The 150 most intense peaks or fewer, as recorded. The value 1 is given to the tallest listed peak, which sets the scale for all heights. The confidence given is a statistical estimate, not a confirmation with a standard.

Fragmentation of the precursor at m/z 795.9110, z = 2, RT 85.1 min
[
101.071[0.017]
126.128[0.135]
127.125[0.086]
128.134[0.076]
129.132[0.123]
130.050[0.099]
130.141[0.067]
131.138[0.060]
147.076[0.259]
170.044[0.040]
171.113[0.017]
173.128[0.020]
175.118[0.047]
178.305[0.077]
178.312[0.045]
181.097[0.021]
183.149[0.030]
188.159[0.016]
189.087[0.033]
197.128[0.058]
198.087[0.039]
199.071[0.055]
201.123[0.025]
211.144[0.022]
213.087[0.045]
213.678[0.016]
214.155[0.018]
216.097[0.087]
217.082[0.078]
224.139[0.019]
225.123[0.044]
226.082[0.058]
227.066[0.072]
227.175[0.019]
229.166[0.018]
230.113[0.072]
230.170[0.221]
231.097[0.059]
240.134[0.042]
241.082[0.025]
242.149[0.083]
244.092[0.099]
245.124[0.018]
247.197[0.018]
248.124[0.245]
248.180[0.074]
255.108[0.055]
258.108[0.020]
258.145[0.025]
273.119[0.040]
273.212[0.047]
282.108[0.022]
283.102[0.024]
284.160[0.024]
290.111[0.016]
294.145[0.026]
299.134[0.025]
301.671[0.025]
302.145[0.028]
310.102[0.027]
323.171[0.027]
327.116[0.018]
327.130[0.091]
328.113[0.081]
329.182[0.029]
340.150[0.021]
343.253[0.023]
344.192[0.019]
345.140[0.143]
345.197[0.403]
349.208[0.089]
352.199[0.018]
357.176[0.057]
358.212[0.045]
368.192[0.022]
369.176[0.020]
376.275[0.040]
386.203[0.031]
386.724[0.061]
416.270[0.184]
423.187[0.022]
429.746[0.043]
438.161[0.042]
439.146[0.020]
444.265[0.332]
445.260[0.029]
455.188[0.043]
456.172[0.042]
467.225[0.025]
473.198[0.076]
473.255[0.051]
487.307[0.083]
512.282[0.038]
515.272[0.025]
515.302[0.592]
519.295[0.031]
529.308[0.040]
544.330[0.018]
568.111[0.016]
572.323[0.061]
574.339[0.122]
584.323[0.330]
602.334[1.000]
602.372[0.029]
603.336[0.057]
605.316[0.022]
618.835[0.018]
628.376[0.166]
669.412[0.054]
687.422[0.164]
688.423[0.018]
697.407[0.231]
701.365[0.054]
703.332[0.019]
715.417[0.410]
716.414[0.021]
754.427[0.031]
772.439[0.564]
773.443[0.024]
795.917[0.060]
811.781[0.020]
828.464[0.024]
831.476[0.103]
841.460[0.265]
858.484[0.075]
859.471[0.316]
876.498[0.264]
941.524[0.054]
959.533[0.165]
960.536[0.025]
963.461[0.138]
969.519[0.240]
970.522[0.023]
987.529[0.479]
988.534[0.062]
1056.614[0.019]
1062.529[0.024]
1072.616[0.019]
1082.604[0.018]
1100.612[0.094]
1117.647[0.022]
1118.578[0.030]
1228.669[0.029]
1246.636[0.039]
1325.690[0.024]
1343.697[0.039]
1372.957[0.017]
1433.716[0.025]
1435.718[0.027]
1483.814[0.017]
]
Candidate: (+229.16)-DVASLGSQLQDTQ
Match probability: 99%
Molecular formula: C63[13C]4H112N17[15N]O26
Theoretical neutral mass: 1589.8100 Da
Precursor mass error: -1.6 ppm
Matched intensity: 72%
Backbone bonds with an ion: 12 of 12
From protein: Myosin-11 (Myh11, O08638)
Organism: Mus musculus
Precursor neutral mass: 1589.807 Da
Peptide ends: one end was not made by the enzyme
Ion assignments: imm. Q = 101.071 | reporter = 126.128 | reporter = 127.125 | reporter = 128.134 | reporter = 129.132 | reporter = 130.141 | reporter = 131.138 | y1 = 147.076 | int. VA = 171.113 | int. SL-CO = 173.128 | int. DT-CO = 189.087 | int. SQ-H2O = 198.087 | int. DT-H2O = 199.071 | int. SL = 201.123 | int. QL-CO = 214.155 | int. SQ = 216.097 | int. DT = 217.082 | y2-H2O = 230.113 | tag ion = 230.170 | y2-NH3 = 231.097 | int. VAS-H2O = 240.134 | int. QL = 242.149 | int. QD = 244.092 | y2 = 248.124 | int. GSQ-H2O = 255.108 | int. VAS = 258.145 | int. GSQ = 273.119 | int. SQL = 329.182 | y3-H2O = 345.140 | b1 = 345.197 | int. LQD = 357.176 | int. LGSQ = 386.203 | a2 = 416.270 | b2 = 444.265 | y4-H2O = 473.198 | a3 = 487.307 | b3 = 515.302 | a4 = 574.339 | b4-H2O = 584.323 | b4 = 602.334 | b4+i = 603.336 | a5 = 687.422 | a5+i = 688.423 | b5-H2O = 697.407 | b5 = 715.417 | b5+i = 716.414 | b6-H2O = 754.427 | b6 = 772.439 | b6+i = 773.443 | a7 = 831.476 | b7-H2O = 841.460 | b7 = 859.471 | a8 = 959.533 | a8+i = 960.536 | b8-H2O = 969.519 | b8-H2O+i = 970.522 | b8 = 987.529 | b8+i = 988.534 | a9 = 1072.616 | b9-H2O = 1082.604 | b9 = 1100.612 | b10 = 1228.669 | y12 = 1246.636 | b11-H2O = 1325.690 | b11 = 1343.697

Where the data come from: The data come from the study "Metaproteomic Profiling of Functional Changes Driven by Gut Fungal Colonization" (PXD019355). The biological material was derived from Mus musculus. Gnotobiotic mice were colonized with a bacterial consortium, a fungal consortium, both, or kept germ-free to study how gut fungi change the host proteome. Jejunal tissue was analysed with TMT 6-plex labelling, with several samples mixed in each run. Jejunal tissue lysed by bead-beating, trypsin digested, TMT 6-plex labelled, C18 nanoLC 120 min gradient, Orbitrap Fusion Lumos with MS2 and MS3 (SPS) acquisition. Protease used: trypsin. Spectra from Orbitrap Fusion Lumos, fragmentation method HCD.